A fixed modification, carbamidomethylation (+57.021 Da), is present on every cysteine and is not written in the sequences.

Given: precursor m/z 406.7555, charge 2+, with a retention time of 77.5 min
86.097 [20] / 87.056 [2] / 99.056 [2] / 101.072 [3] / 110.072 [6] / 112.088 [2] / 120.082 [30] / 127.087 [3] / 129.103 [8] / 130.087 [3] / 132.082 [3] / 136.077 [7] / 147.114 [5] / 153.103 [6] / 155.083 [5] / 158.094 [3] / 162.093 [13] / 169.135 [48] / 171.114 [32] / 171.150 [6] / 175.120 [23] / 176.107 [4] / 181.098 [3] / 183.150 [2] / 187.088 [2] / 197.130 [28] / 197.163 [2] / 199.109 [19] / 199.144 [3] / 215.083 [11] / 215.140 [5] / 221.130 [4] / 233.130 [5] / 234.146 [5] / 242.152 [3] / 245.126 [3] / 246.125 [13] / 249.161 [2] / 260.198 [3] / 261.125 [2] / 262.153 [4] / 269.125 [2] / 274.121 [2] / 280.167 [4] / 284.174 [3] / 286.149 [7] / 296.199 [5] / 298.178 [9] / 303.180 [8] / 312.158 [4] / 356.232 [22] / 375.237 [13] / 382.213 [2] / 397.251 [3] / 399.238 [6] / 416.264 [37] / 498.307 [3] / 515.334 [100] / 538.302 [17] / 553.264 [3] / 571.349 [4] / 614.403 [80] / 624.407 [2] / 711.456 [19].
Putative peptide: TPVVLQR [almost certain]
PTMs: none | Monoisotopic mass: 811.4916 Da | Precursor mass error: +6.0 ppm | Explained intensity: 69% | Cleavages seen: 6 of 6 | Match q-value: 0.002 | Taxon: Bombyx mori | Precursor neutral mass: 811.496 Da | Specificity: one end was not made by the enzyme | Residues the ladder does not order: none
Fragment matches:
m/z 515.334: y4+
m/z 614.403: y5+
m/z 169.135: internal PV-CO
m/z 416.264: y3+
m/z 171.114: a2+
m/z 197.130: internal PV
m/z 175.120: y1+
m/z 356.232: y6++
m/z 86.097: imm(L/I)
m/z 199.109: b2+
m/z 711.456: y6+
m/z 298.178: b3+
m/z 303.180: y2+
m/z 399.238: y3-NH3+
m/z 171.150: internal VV-CO
m/z 296.199: internal PVV
m/z 280.167: b3-H2O+
m/z 199.144: internal VV
m/z 158.094: y1-NH3+
m/z 242.152: internal LQ
m/z 181.098: b2-H2O+
m/z 498.307: y4-NH3+
m/z 397.251: b4+
m/z 101.072: imm(Q)
m/z 112.088: imm(R-NH3)

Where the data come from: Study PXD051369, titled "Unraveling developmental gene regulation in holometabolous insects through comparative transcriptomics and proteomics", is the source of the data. The sample analysed here came from Bombyx mori. Experimental condition: material: whole animal; time: egg, freshly laid (white); stage: egg. The protease here was trypsin. Peptides were fragmented with HCD and the spectra were recorded on Orbitrap Exploris 480.